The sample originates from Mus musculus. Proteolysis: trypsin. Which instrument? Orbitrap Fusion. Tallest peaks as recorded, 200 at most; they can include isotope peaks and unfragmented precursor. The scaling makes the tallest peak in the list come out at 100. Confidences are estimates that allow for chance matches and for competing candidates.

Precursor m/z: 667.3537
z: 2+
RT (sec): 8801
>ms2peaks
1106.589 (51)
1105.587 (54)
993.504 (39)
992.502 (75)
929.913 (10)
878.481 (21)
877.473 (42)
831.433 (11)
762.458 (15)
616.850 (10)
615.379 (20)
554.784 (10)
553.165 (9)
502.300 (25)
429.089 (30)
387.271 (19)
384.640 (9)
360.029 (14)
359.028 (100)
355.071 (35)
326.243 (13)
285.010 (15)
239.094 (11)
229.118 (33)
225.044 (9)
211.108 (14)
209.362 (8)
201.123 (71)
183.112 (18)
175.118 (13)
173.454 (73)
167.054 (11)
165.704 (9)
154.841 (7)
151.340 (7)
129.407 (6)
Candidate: EVLDS(fo)FLDLVR
How sure: fairly confident
Next best: none close
Mods: formylation on S5 | Chemical formula: C60H96N14O20 | Theoretical neutral mass: 1332.6925 Da | Precursor mass error: +0.2 ppm | Bonds covered: 8 of 10 | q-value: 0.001 | Organism: Mus musculus | Neutral mass: 1332.693 Da | Order not shown by the fragments: E1-V2, L9-V10
What each peak is: 175.118 = y(1); 201.123 = a(2); 211.108 = b(2)-H2O; 229.118 = b(2); 387.271 = y(3); 502.300 = y(4); 615.379 = y(5); 762.458 = y(6); 877.473 = y(7); 878.481 = y(7) iso1; 992.502 = y(8); 993.504 = y(8) iso1; 1105.587 = y(9); 1106.589 = y(9) iso1